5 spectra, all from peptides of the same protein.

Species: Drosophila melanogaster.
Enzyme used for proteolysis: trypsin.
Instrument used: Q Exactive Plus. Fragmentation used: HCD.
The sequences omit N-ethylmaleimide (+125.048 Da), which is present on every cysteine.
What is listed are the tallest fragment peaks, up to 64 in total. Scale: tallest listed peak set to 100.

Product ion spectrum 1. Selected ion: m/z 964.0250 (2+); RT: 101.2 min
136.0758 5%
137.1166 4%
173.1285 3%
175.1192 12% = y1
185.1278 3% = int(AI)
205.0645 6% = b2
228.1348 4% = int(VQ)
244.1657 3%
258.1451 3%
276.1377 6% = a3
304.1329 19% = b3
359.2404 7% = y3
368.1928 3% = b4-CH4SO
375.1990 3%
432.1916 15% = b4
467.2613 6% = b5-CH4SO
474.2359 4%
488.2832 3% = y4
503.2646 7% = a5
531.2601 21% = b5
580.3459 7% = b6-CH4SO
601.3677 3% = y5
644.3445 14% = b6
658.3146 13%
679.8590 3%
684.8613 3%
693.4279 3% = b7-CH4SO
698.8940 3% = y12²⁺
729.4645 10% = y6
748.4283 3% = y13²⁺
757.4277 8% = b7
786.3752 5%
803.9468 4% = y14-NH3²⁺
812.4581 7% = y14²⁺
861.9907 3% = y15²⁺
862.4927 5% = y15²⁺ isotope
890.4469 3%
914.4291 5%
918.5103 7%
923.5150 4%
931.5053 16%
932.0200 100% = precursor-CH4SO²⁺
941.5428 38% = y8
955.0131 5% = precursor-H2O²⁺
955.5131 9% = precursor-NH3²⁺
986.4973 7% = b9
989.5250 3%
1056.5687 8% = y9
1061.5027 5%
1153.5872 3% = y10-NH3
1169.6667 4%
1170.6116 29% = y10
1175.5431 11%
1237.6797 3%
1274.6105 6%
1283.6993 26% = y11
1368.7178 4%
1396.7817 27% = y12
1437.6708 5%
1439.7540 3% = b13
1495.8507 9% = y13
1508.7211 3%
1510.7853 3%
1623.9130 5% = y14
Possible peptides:
1. M(+15.99)GVQVLINDPDKLEAIR - 99%

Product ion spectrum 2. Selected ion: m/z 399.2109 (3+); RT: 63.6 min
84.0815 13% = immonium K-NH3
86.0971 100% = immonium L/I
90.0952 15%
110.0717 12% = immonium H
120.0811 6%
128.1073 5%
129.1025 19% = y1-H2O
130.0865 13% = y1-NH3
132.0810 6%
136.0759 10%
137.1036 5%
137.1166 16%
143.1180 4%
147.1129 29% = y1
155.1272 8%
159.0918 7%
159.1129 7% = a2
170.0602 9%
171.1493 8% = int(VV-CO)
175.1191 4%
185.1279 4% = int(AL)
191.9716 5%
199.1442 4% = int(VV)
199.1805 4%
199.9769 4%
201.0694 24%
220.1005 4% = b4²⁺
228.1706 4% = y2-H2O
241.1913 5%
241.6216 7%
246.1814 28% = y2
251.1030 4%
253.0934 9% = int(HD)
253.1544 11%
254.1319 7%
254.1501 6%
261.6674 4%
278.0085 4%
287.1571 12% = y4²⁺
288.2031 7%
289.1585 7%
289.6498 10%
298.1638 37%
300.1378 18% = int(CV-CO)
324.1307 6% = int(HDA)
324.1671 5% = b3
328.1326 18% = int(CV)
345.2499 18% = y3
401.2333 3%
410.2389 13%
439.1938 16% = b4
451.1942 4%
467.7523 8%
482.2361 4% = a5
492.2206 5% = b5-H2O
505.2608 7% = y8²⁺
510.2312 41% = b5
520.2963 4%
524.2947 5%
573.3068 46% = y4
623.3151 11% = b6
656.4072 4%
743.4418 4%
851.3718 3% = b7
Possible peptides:
1. SVHDALCVVK - 99%

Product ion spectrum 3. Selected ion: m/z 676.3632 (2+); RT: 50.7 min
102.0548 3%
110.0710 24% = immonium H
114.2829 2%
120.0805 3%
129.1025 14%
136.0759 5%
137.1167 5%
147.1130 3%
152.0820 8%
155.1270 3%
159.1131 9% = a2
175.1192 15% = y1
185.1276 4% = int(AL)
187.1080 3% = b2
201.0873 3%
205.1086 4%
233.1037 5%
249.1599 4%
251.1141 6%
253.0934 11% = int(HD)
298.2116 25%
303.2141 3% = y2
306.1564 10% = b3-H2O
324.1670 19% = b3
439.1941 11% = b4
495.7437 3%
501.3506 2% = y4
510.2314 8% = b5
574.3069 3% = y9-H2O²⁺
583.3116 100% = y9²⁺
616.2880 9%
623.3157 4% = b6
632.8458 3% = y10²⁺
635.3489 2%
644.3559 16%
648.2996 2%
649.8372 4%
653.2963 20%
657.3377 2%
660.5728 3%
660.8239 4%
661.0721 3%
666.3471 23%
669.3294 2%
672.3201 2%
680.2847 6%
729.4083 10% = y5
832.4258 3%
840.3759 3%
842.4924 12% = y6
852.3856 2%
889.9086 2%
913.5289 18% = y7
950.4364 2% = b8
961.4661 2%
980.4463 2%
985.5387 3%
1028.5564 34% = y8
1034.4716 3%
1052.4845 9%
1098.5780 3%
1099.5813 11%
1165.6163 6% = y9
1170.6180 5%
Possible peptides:
1. SVHDALCVVKR - 99%

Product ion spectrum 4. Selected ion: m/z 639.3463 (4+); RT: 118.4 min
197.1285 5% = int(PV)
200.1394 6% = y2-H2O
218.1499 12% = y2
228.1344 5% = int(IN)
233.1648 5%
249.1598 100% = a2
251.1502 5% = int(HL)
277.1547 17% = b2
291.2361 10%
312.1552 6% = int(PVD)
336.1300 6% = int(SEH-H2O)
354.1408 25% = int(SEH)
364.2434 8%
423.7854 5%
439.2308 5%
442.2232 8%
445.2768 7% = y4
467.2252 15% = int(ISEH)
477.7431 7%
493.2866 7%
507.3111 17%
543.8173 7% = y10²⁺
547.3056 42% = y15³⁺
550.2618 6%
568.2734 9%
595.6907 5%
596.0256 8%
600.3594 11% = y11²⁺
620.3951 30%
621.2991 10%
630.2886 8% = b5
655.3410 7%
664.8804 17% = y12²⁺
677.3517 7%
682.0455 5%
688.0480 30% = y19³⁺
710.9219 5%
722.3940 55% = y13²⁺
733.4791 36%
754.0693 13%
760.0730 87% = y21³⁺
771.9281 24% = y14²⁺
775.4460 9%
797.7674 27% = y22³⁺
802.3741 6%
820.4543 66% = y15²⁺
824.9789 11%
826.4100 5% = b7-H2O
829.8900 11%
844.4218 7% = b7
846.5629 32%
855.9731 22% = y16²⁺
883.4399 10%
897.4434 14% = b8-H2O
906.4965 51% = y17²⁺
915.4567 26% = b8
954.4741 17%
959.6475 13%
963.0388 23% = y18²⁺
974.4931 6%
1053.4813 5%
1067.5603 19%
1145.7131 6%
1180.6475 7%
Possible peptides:
1. YISEHLTAPVDELGRDSLINIAK - 99%

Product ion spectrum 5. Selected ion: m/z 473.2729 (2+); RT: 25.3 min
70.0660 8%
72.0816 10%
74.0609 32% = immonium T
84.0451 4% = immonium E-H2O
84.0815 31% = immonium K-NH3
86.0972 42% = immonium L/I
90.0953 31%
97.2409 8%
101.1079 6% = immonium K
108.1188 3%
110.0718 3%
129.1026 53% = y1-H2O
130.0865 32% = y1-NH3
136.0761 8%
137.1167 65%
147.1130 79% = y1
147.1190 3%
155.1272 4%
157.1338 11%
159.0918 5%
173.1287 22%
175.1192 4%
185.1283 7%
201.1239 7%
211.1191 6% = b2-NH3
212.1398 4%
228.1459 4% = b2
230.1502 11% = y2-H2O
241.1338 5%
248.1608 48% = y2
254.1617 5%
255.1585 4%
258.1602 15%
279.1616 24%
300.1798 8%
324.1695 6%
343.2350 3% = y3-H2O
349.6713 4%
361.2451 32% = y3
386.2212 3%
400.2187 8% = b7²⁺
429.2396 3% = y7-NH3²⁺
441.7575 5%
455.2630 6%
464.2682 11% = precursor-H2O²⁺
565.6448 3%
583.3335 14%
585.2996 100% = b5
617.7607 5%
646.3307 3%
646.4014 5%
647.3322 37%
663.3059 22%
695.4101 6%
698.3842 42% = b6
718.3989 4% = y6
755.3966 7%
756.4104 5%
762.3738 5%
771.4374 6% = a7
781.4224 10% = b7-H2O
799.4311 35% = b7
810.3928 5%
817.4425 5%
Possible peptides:
1. ARELDITK - 98%

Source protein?
T-complex protein 1 subunit alpha (CCT1, P12613).

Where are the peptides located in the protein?
YISEHLTAPVDELGRDSLINIAK (134-156), MGVQVLINDPDKLEAIR (251-267), ARELDITK (268-275), SVHDALCVVK (394-403), SVHDALCVVKR (394-404).

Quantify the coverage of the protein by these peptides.
Of 557 residues, they cover 59 (11%).